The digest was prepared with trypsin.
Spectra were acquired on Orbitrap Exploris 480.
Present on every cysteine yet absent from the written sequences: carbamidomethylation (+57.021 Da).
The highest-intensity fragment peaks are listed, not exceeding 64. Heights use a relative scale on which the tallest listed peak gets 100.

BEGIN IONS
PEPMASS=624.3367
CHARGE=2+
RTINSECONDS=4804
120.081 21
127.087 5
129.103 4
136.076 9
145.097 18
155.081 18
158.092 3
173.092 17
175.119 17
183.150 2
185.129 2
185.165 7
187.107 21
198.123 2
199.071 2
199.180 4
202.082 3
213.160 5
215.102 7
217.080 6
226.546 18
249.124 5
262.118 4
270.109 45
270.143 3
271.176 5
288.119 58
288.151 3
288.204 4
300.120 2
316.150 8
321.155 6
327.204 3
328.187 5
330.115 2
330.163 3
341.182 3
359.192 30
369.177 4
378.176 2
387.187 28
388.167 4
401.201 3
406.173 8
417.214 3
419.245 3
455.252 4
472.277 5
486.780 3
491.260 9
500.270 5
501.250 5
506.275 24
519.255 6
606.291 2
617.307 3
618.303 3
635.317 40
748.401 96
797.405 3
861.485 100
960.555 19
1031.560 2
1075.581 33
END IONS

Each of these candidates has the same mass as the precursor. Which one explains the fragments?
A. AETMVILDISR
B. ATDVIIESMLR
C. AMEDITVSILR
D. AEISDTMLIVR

B (ATDVIIESMLR). Matched b and y ions by option: 1 for A, 13 for B, 2 for C and 2 for D.

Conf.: confident
Fragment matches:
* 175.12 = y1
* 288.20 = y2
* 419.25 = y3
* 506.28 = y4
* 635.32 = y5
* 748.40 = y6
* 861.49 = y7
* 960.56 = y8
* 1075.58 = y9
* 173.09 = b2
* 288.12 = b3
* 387.19 = b4
* 500.27 = b5
* 158.09 = y1-NH3
* 271.18 = y2-NH3
* 617.31 = y5-H2O
* 155.08 = b2-H2O
* 270.11 = b3-H2O
* 369.18 = b4-H2O
* 145.10 = a2
* 359.19 = a4
* 472.28 = a5
* 185.17 = int. VI-CO
* 187.11 = int. DV-CO
* 199.07 = int. TD-H2O
* 213.16 = int. VI
* 215.10 = int. DV
* 217.08 = int. TD
* 316.15 = int. TDV
* 328.19 = int. DVI
* 330.16 = int. IES